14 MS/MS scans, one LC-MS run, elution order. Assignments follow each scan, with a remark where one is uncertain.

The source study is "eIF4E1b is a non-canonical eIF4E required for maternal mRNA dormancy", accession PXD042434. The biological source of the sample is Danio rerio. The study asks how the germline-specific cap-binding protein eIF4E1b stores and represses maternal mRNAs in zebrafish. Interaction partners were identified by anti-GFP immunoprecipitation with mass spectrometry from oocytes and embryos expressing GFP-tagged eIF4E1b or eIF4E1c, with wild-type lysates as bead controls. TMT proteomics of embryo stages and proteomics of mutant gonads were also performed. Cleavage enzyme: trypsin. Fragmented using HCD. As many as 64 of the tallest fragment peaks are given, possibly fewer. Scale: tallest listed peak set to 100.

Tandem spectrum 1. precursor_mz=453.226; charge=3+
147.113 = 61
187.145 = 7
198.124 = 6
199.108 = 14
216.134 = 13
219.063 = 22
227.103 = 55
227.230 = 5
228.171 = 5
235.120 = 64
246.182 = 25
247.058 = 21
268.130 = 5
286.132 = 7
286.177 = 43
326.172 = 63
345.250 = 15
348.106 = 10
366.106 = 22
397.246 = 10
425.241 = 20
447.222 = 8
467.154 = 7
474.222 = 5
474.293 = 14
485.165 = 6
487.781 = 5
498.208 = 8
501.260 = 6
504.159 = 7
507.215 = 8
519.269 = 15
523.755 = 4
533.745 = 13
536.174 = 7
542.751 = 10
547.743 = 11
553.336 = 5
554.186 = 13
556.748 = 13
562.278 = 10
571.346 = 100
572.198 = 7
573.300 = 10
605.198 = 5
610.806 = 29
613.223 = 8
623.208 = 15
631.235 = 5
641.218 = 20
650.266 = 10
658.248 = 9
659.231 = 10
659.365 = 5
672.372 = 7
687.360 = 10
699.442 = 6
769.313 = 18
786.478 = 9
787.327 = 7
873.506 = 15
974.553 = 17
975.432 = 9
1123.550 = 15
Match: HPC[+45.9877]TSSKPEVVK - fairly confident
Organism: Danio rerio
Peak identities:
- y(1), 147.113
- internal-SK-H2O, 198.124
- internal-PE-CO, 199.108
- internal-SK, 216.134
- internal-PC[+45.9877]-CO, 219.063
- internal-PE, 227.103
- y(2)-H2O, 228.171
- b(2), 235.120
- y(2), 246.182
- internal-PC[+45.9877], 247.058
- y(5)²⁺, 286.177
- internal-PEV, 326.172
- y(3), 345.250
- internal-PC[+45.9877]T, 348.106
- b(3)-H2O, 366.106
- internal-PEVV, 425.241
- prec-H2O³⁺, 447.222
- b(4)-H2O, 467.154
- y(4), 474.293
- b(4), 485.165
- y(9)²⁺, 487.781
- b(9)-H2O²⁺, 498.208
- b(9)²⁺, 507.215
- b(10)-H2O²⁺, 547.743
- y(5)-H2O, 553.336
- b(5)-H2O, 554.186
- b(10)²⁺, 556.748
- y(10)²⁺, 562.278
- y(5), 571.346
- b(5), 572.198
- y(11)²⁺, 610.806
- a(6), 631.235
- b(6)-H2O, 641.218
- internal-PC[+45.9877]TSSK, 650.266
- b(6), 659.231
- y(6), 699.442
- b(7)-H2O, 769.313
- y(7), 786.478
- b(7), 787.327
- y(8), 873.506
- y(9), 974.553
- y(10), 1123.550

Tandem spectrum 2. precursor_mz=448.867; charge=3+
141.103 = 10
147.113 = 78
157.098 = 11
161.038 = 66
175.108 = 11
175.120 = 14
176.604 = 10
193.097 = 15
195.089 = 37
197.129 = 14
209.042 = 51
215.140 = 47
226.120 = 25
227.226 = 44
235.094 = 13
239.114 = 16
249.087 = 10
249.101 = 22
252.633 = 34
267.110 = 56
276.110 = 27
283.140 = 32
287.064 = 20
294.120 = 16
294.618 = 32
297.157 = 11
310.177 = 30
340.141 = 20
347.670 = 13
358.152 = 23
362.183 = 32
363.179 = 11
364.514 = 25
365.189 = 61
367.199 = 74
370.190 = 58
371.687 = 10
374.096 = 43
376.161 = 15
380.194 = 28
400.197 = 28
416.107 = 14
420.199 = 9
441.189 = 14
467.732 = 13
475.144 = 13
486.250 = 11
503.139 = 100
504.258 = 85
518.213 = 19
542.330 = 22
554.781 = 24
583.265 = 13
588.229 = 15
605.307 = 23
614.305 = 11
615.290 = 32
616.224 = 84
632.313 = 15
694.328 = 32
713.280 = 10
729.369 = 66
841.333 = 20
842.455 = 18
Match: SC[+45.9877]HELPQHGYK - fairly confident
Peak identities:
- y(1), 147.113
- internal-HG, 195.089
- a(2), 209.042
- internal-PQ, 226.120
- internal-HE-CO, 239.114
- internal-HE-H2O, 249.101
- y(4)²⁺, 252.633
- internal-HE, 267.110
- internal-C[+45.9877]H, 287.064
- y(2), 310.177
- internal-HGY, 358.152
- internal-HEL-H2O, 362.183
- internal-PQH, 363.179
- y(6)²⁺, 365.189
- y(3), 367.199
- y(9)³⁺, 370.190
- b(3), 374.096
- internal-HEL, 380.194
- internal-C[+45.9877]HE, 416.107
- internal-PQHG, 420.199
- a(4), 475.144
- y(8)²⁺, 486.250
- b(4), 503.139
- y(4), 504.258
- b(9)²⁺, 518.213
- y(9)²⁺, 554.781
- internal-PQHGY, 583.265
- a(5), 588.229
- y(5)-NH3, 615.290
- b(5), 616.224
- y(5), 632.313
- b(6), 713.280
- y(6), 729.369
- b(7), 841.333
- y(7), 842.455

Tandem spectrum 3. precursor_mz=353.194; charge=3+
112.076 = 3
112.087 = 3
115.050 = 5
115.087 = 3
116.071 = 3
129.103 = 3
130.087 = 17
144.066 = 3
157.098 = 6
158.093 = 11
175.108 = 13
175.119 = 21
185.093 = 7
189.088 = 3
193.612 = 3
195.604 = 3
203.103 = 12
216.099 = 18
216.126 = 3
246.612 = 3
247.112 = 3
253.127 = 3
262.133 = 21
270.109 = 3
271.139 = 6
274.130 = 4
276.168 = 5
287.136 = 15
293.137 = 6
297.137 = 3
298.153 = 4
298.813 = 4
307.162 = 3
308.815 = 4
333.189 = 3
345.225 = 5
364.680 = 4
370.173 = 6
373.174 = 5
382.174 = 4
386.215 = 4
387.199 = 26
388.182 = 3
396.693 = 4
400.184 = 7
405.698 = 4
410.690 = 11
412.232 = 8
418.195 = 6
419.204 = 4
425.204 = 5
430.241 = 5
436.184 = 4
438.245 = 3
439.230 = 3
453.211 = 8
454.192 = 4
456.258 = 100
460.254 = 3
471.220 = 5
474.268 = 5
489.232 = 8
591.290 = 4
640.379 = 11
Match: TTSQAIPT[-18.0106]TR - leaning; or TTSQAIPTT[-18.0106]R - doubtful
Organism: Danio rerio
Peak identities for the leading candidate:
- immonium R-NH3, 112.087
- y(1)-NH3, 158.093
- a(2), 175.108
- y(1), 175.119
- b(2)-H2O, 185.093
- internal-TS, 189.088
- b(2), 203.103
- internal-SQ, 216.099
- y(2), 276.168
- internal-SQA, 287.136
- internal-TSQA, 388.182
- b(4)-H2O, 400.184
- b(4), 418.195
- y(4)-H2O, 438.245
- y(4)-NH3, 439.230
- y(4), 456.258
- b(5)-H2O, 471.220
- b(5), 489.232
- y(6), 640.379

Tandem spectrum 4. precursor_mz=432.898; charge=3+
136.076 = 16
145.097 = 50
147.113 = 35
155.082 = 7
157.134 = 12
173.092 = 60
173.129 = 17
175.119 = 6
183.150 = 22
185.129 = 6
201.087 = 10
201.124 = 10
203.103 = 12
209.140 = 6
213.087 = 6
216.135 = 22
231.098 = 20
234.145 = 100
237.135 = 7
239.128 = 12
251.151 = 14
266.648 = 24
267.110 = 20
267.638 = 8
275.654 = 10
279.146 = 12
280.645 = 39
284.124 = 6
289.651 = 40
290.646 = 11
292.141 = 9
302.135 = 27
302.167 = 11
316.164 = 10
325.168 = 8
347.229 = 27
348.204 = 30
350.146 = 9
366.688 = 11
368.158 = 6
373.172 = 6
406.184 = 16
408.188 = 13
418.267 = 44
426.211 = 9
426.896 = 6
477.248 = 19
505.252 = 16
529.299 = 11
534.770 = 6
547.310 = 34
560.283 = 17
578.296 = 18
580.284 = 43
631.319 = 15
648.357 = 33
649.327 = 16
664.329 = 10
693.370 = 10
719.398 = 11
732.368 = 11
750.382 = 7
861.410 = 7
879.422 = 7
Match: PIHETATEAISK - confident
Chemical formula: C56H93N15O20; Organism: Danio rerio
Peak identities:
- internal-TA-CO, 145.097
- y(1), 147.113
- internal-TA-H2O, 155.082
- internal-AI-CO, 157.134
- internal-TA, 173.092
- a(2), 183.150
- internal-AI, 185.129
- internal-EA, 201.087
- y(4)-NH3²⁺, 201.124
- internal-ET-CO, 203.103
- internal-ET-H2O, 213.087
- y(2)-H2O, 216.135
- internal-ET, 231.098
- y(2), 234.145
- b(4)²⁺, 239.128
- internal-IH, 251.151
- internal-HE, 267.110
- b(5)-H2O²⁺, 280.645
- internal-ETA-H2O, 284.124
- b(5)²⁺, 289.651
- internal-ETA, 302.135
- b(6)-H2O²⁺, 316.164
- b(6)²⁺, 325.168
- y(3), 347.229
- b(3), 348.204
- internal-HET-H2O, 350.146
- b(7)-H2O²⁺, 366.688
- internal-HET, 368.158
- internal-ATEA, 373.172
- y(4), 418.267
- prec-H2O³⁺, 426.896
- b(4), 477.248
- y(5)-H2O, 529.299
- y(10)-H2O²⁺, 534.770
- y(5), 547.310
- b(5)-H2O, 560.283
- b(5), 578.296
- b(6)-H2O, 631.319
- y(6), 648.357
- b(6), 649.327
- y(7), 719.398
- b(7)-H2O, 732.368
- b(7), 750.382
- b(8)-H2O, 861.410
- b(8), 879.422

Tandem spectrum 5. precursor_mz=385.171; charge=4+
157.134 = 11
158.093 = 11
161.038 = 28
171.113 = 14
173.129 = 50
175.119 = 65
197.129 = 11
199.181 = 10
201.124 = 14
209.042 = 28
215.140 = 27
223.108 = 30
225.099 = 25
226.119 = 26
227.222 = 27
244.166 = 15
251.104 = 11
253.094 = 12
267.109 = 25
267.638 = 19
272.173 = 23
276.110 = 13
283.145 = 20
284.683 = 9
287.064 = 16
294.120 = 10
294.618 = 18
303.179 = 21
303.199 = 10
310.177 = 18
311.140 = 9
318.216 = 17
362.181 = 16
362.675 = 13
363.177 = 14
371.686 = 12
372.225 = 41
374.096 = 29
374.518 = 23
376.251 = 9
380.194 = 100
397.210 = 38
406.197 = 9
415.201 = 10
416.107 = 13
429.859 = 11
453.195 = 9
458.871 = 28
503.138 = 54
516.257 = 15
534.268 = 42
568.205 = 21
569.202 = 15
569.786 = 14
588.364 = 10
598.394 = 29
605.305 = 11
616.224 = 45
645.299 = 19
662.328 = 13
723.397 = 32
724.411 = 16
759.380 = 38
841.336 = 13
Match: YSC[+45.9877]HELPQHSYK - fairly confident
Peak identities:
- a(2), 223.108
- b(2), 251.104
- y(4)²⁺, 267.638
- y(2), 310.177
- internal-PQH, 363.177
- internal-SC[+45.9877]H, 374.096
- y(6)²⁺, 380.194
- y(3), 397.210
- internal-C[+45.9877]HE, 416.107
- y(10)³⁺, 429.859
- y(11)³⁺, 458.871
- internal-SC[+45.9877]HE, 503.138
- y(4)-H2O, 516.257
- y(4), 534.268
- y(9)²⁺, 569.786
- y(5)-NH3, 645.299
- y(5), 662.328
- y(6), 759.380

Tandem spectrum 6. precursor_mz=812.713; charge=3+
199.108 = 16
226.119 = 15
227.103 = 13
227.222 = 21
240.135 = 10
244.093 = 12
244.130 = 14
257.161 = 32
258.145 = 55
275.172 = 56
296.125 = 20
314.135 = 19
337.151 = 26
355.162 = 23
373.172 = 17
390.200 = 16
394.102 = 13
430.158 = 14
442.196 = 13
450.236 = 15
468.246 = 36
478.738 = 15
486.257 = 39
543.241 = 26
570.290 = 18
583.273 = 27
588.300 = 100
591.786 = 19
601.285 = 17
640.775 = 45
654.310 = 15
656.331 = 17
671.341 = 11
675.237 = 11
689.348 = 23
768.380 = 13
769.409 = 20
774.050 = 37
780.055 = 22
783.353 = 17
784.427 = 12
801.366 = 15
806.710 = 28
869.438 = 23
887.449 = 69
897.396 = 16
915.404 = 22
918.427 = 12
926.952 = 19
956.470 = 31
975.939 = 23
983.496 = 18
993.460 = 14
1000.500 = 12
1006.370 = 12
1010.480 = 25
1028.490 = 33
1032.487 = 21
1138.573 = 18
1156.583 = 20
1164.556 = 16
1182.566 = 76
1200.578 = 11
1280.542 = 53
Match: EDKLDAENIKPES[+79.9663]PTTPTDQK - confident
Chemical formula: C99H163N26O43P; Organism: Danio rerio
Peak identities:
- internal-PT, 199.108
- internal-PE, 227.103
- internal-EN, 244.093
- internal-DK, 244.130
- y(2)-H2O, 257.161
- y(2)-NH3, 258.145
- y(2), 275.172
- internal-PTD-H2O, 296.125
- internal-PTD, 314.135
- b(3)-H2O, 355.162
- b(3), 373.172
- y(3), 390.200
- internal-PES[+79.9663], 394.102
- internal-DAEN, 430.158
- internal-PTDQ, 442.196
- b(4)-H2O, 468.246
- y(9)-H3PO4²⁺, 478.738
- b(4), 486.257
- y(5)-H2O, 570.290
- b(5)-H2O, 583.273
- y(5), 588.300
- y(11)-H3PO4²⁺, 591.786
- b(5), 601.285
- y(11)²⁺, 640.775
- b(6)-H2O, 654.310
- y(6)-H2O, 671.341
- y(6), 689.348
- prec-H3PO4³⁺, 780.055
- b(7)-H2O, 783.353
- b(7), 801.366
- prec-H2O³⁺, 806.710
- y(8)-H2O, 869.438
- y(8), 887.449
- b(8)-H2O, 897.396
- b(8), 915.404
- y(16)²⁺, 918.427
- y(17)-H3PO4²⁺, 926.952
- y(9)-H3PO4, 956.470
- y(17)²⁺, 975.939
- y(18)-H3PO4²⁺, 983.496
- a(9), 1000.500
- b(9)-H2O, 1010.480
- b(9), 1028.490
- y(18)²⁺, 1032.487
- b(10)-H2O, 1138.573
- b(10), 1156.583
- y(11)-H3PO4, 1182.566
- y(11), 1280.542

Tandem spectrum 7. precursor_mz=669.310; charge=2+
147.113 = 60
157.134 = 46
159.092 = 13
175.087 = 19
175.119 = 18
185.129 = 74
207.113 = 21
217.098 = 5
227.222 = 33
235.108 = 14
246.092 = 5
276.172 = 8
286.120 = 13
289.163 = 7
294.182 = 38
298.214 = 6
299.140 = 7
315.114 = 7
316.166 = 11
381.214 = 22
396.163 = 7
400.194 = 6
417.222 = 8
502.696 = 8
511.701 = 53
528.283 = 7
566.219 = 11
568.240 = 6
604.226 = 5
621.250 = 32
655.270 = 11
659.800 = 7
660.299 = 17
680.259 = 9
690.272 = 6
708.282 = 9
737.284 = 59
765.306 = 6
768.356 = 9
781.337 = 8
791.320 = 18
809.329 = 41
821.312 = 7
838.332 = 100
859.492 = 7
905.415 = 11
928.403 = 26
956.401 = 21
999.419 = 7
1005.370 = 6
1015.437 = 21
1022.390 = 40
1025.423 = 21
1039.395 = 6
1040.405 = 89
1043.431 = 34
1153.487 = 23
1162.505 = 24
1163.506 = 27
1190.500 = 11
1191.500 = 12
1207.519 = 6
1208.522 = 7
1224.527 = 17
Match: RLSC[+45.9877]DSTFSFK picked at isotope +1 - fairly confident
Organism: Danio rerio
Peak identities:
- y(1), 147.113
- y(2)-H2O, 276.172
- y(2), 294.182
- y(3), 381.214
- b(7)-H2O²⁺, 396.163
- y(4), 528.283
- b(5)-NH3, 604.226
- b(5), 621.250
- prec-H2O²⁺, 659.800
- prec-NH3²⁺, 660.299
- b(6)-H2O, 690.272
- b(6), 708.282
- a(7), 781.337
- b(7)-H2O, 791.320
- b(7), 809.329
- a(8), 928.403
- b(8), 956.401
- a(9), 1015.437
- b(9)-H2O, 1025.423
- b(9), 1043.431
- a(10), 1162.505
- a(10) isotope, 1163.506
- b(10), 1190.500
- b(10) isotope, 1191.500

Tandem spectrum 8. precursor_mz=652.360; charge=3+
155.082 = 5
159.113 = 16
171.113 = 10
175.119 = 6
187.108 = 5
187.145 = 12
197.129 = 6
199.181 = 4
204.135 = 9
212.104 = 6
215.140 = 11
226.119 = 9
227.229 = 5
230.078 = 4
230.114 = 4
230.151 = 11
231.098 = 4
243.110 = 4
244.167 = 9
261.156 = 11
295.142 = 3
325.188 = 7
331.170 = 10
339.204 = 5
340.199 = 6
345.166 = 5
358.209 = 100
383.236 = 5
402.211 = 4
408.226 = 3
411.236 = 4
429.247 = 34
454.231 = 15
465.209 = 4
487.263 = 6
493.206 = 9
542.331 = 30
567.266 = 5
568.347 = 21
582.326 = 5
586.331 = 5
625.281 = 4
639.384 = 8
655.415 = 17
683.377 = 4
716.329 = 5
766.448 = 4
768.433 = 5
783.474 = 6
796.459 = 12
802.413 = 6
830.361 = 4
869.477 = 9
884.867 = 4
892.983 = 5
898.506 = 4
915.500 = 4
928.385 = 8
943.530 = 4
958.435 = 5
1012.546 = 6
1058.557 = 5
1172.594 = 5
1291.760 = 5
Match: ITKPGALDFNN[+0.9840]QLLAPGGK - leaning; or ITKPGALDFN[+0.9840]NQLLAPGGK - doubtful
Organism: Danio rerio
Peak identities for the leading candidate:
- internal-PG, 155.082
- y(2)-NH3, 187.108
- a(2), 187.145
- b(2)-H2O, 197.129
- y(2), 204.135
- internal-PGG, 212.104
- b(2), 215.140
- internal-PGA, 226.119
- internal-NN[+0.9840], 230.078
- internal-TK, 230.151
- y(3), 261.156
- internal-PGAL, 339.204
- y(4)-H2O, 340.199
- y(4), 358.209
- y(5), 429.247
- internal-PGALD, 454.231
- y(6), 542.331
- b(6), 568.347
- y(7), 655.415
- y(8)-NH3, 766.448
- y(8), 783.474
- b(8), 796.459
- y(9), 898.506
- b(9), 943.530
- y(10), 1012.546
- b(11), 1172.594

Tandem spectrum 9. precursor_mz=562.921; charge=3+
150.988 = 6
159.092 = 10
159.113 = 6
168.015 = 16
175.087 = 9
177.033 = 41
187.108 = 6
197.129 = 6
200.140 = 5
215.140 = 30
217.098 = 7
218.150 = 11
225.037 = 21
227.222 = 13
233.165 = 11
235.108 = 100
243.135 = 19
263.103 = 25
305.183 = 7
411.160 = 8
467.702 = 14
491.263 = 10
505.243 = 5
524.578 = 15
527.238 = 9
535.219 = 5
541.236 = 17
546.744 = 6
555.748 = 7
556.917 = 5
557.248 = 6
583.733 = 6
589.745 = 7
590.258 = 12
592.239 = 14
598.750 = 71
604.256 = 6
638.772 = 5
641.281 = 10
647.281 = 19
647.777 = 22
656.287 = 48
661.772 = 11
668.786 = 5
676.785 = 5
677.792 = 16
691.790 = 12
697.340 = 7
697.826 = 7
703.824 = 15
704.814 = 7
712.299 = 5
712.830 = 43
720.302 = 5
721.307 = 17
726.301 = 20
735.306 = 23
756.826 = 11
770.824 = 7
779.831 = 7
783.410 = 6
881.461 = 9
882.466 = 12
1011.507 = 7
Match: DFINSPVAQADWSAK plus a calcium ion in place of two protons (+37.947 Da), site not determined - doubtful
Peak identities:
- immonium W, 159.092
- y(2)-H2O, 200.140
- y(2), 218.150
- a(2), 235.108
- b(2), 263.103
- y(3), 305.183
- y(4), 491.263
- y(14)³⁺, 524.578
- y(10)-H2O²⁺, 546.744
- y(10)²⁺, 555.748
- prec-H2O³⁺, 556.917
- prec-NH3³⁺, 557.248
- y(11)-H2O²⁺, 590.258
- y(12)-H2O²⁺, 647.281
- y(12)-NH3²⁺, 647.777
- y(12)²⁺, 656.287
- y(13)-H2O²⁺, 703.824
- y(13)²⁺, 712.830

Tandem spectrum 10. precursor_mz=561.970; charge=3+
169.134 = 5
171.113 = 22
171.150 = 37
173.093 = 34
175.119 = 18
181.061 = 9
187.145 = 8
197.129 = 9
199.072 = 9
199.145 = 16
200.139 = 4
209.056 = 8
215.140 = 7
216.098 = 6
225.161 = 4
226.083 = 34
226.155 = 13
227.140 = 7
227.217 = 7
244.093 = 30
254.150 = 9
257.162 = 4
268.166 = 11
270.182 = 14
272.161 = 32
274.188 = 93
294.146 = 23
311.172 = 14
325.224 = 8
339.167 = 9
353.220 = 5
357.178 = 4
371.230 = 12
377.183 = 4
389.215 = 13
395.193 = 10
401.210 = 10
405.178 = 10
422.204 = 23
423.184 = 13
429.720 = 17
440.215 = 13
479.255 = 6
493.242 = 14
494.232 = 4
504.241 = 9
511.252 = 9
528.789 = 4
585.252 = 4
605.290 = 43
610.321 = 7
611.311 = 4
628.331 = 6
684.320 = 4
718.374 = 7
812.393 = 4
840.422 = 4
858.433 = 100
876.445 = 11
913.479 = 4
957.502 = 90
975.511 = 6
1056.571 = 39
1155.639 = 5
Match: no confident match

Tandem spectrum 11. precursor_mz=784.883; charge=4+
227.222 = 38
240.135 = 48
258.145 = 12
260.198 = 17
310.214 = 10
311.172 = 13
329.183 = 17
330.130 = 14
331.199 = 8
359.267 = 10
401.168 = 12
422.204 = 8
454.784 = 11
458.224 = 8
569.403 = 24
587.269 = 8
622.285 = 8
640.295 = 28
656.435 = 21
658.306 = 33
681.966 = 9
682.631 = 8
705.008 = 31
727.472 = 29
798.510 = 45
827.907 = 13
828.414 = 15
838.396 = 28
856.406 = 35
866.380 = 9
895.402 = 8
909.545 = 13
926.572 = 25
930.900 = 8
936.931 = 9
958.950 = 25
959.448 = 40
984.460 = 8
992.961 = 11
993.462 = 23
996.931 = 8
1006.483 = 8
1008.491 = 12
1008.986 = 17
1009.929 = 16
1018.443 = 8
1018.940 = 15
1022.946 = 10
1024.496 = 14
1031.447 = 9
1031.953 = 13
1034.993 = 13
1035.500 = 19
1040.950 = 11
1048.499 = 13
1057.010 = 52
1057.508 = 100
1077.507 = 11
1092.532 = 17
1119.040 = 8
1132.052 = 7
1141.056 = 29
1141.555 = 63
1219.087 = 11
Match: EKAEEAPTPAPVC[+45.9877]LVEETTMQAASPIVLK, carrying a potassium ion in place of a proton (+37.956 Da) at an undetermined site - tentative
Peak identities:
- b(2)-H2O, 240.135
- b(2), 258.145
- y(2), 260.198
- internal-PIV, 310.214
- b(3)-H2O, 311.172
- b(3), 329.183
- internal-AEE, 330.130
- y(3), 359.267
- internal-AEEA, 401.168
- y(9)-H2O²⁺, 454.784
- b(4), 458.224
- y(5), 569.403
- b(5), 587.269
- b(6)-H2O, 640.295
- y(6), 656.435
- b(6), 658.306
- y(7), 727.472
- y(8), 798.510
- y(15)²⁺, 827.907
- a(8), 828.414
- b(8)-H2O, 838.396
- b(8), 856.406
- y(9)-NH3, 909.545
- y(9), 926.572
- b(17)-NH3²⁺, 930.900
- y(17)²⁺, 958.950
- y(17)²⁺ isotope, 959.448
- b(10)-H2O, 1006.483
- y(18)²⁺, 1008.491
- y(18)²⁺ isotope, 1008.986
- b(10), 1024.496
- b(19)-H2O²⁺, 1031.447
- b(19)-H2O²⁺ isotope, 1031.953
- y(19)-NH3²⁺, 1048.499
- y(19)²⁺, 1057.010
- y(19)²⁺ isotope, 1057.508
- y(20)²⁺, 1092.532
- y(21)-H2O²⁺, 1132.052
- y(21)²⁺, 1141.056
- y(21)²⁺ isotope, 1141.555

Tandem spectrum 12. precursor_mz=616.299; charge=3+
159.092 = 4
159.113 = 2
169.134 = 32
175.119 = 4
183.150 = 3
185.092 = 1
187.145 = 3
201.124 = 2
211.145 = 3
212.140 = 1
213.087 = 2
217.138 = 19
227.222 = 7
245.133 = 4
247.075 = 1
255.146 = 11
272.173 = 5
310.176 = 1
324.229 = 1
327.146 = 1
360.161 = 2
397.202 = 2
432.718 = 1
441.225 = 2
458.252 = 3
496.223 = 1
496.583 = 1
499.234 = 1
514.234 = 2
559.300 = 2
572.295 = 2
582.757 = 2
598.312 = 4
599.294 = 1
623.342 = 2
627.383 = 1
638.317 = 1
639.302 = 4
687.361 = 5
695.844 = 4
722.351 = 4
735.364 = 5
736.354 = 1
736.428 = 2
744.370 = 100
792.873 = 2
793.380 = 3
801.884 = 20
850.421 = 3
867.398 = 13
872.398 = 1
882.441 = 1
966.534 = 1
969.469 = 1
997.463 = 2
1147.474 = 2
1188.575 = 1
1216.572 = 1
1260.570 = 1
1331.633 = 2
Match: LMDPLLYEYAGTWPR, carrying a sodium ion in place of a proton (+21.982 Da) at an undetermined site - fairly confident
Organism: Danio rerio
Peak identities:
- immonium W, 159.092
- y(1), 175.119
- internal-PL-CO, 183.150
- internal-DP-CO, 185.092
- internal-PL, 211.145
- internal-DP, 213.087
- a(2), 217.138
- b(2), 245.133
- internal-MD, 247.075
- y(2)-NH3, 255.146
- y(2), 272.173
- internal-PLL, 324.229
- b(3), 360.161
- y(3)-NH3, 441.225
- y(3), 458.252
- y(12)³⁺, 496.583
- y(4), 559.300
- y(9)²⁺, 582.757
- y(5)-H2O, 598.312
- y(5)-NH3, 599.294
- internal-PLLYE[+21.9819], 638.317
- y(10)²⁺, 639.302
- y(6), 687.361
- y(11)²⁺, 695.844
- y(12)-H2O²⁺, 735.364
- y(12)²⁺, 744.370
- y(13)-H2O²⁺, 792.873
- y(13)²⁺, 801.884
- y(7), 850.421
- y(14)²⁺, 867.398
- a(8), 969.469
- b(8), 997.463
- y(10)-NH3, 1260.570

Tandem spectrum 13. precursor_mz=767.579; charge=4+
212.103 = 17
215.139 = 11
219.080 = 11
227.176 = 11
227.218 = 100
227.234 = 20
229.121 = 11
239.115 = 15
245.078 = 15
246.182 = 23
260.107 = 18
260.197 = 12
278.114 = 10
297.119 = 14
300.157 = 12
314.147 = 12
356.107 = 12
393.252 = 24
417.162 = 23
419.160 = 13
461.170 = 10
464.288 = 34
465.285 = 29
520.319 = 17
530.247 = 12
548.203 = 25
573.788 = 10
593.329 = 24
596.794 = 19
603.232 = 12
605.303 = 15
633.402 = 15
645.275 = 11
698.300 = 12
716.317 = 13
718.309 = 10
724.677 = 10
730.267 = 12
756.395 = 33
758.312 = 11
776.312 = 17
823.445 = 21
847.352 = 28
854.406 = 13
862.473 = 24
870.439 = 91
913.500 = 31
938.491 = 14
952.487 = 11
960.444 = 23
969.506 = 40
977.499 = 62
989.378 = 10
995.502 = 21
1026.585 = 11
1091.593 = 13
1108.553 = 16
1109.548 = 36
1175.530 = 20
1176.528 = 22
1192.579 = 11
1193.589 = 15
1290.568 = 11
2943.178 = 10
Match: MSEAEIDALMQGQEDENGC[+45.9877]VNYEAFVK picked at isotope +1 - fairly confident; or MSEAEIDALMQGQEDEN[+0.9840]GC[+45.9877]VNYEAFVK - doubtful
Organism: Danio rerio
Peak identities for the leading candidate:
- b(2), 219.080
- y(2), 246.182
- internal-IDA, 300.157
- internal-QGQ, 314.147
- y(3), 393.252
- internal-SEAE, 417.162
- b(4), 419.160
- y(4), 464.288
- b(5), 548.203
- y(5), 593.329
- y(6), 756.395
- b(7)-H2O, 758.312
- b(7), 776.312
- b(8), 847.352
- y(7), 870.439
- y(8)-NH3, 952.487
- b(9), 960.444
- y(8), 969.506
- y(10), 1175.530
- y(10) isotope, 1176.528

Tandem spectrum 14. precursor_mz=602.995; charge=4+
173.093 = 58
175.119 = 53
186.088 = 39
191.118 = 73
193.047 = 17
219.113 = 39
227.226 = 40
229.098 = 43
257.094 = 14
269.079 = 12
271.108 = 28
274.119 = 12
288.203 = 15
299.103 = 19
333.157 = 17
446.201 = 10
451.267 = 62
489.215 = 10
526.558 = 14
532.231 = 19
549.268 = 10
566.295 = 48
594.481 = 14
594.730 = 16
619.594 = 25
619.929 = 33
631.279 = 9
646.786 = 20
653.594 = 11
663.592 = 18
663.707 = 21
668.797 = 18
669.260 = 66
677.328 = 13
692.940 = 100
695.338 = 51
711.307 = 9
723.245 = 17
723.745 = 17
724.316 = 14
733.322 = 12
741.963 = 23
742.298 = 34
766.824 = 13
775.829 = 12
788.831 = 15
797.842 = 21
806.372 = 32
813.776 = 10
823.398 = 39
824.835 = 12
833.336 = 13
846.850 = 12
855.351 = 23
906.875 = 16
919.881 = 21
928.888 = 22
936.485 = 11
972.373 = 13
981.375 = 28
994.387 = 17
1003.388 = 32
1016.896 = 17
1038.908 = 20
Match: NAFAC[+45.9877]FDEEGTGFIQEDYLR, carrying a calcium ion in place of two protons (+37.947 Da) at an undetermined site - tentative
Peak identities:
- y(1), 175.119
- b(2), 186.088
- y(2), 288.203
- b(3), 333.157
- y(3), 451.267
- y(4)-NH3, 549.268
- y(4), 566.295
- y(5)-H2O, 677.328
- y(5), 695.338
- y(12)-H2O²⁺, 724.316
- y(12)²⁺, 733.322
- y(13)-H2O²⁺, 788.831
- y(13)²⁺, 797.842
- y(6)-NH3, 806.372
- y(6), 823.398
- y(14)²⁺, 855.351
- y(15)-H2O²⁺, 919.881
- y(15)²⁺, 928.888
- y(7), 936.485
- y(16)-H2O²⁺, 994.387
- y(16)²⁺, 1003.388
- y(17)²⁺, 1038.908